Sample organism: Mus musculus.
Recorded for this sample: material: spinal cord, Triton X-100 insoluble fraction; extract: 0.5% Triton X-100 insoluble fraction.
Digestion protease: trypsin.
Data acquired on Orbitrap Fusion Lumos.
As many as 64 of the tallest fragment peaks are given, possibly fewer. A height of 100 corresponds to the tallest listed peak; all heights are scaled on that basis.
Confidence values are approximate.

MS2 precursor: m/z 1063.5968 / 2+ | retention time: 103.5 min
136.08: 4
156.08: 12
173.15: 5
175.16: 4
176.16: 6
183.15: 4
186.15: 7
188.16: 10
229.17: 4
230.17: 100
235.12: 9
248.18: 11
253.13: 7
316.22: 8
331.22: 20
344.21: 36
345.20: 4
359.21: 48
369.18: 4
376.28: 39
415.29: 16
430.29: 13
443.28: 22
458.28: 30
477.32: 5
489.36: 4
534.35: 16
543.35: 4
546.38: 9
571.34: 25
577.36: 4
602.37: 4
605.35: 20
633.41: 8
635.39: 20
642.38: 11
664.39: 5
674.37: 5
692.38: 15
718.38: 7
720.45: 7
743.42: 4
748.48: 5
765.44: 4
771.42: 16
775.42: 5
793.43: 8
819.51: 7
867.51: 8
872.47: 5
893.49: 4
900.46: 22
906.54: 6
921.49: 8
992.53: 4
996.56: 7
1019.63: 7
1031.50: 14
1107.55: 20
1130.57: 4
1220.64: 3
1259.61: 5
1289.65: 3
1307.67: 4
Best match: (tmt)-EVFSTQADLSAITGTK(tmt)
Confidence: 0.99
Chemical formula: C88[13C]8H158N20[15N]2O31
Calculated monoisotopic mass: 2125.1672 Da
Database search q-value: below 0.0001
Precursor neutral mass: 2125.179 Da
Order not shown by the fragments: none
Annotated peaks:
- y1, 376.28
- y2, 477.32
- y3, 534.35
- y4, 635.39
- y5, 748.48
- y6, 819.51
- y7, 906.54
- y8, 1019.63
- b1, 359.21
- b2, 458.28
- b3, 605.35
- b4, 692.38
- b5, 793.43
- b6, 921.49
- b7, 992.53
- b8, 1107.55
- b9, 1220.64
- b10, 1307.67
- b4-H2O, 674.37
- b5-H2O, 775.42
- b10-H2O, 1289.65
- a1, 331.22
- a2, 430.29
- a3, 577.36
- a4, 664.39
- a5, 765.44
- a6, 893.49
- intact tag, 230.17
Another precursor seems to contribute: (tmt)-NVQAEEMVEFSSGLK(tmt) (2+), giving b2 443.28, y2 489.36, y3 546.38, b3 571.34, y4 633.41, b4 642.38, y5 720.45, b5 771.42, y6 867.51, b6 900.46, y7 996.56, b7 1031.50, b8 1130.57, b9 1259.61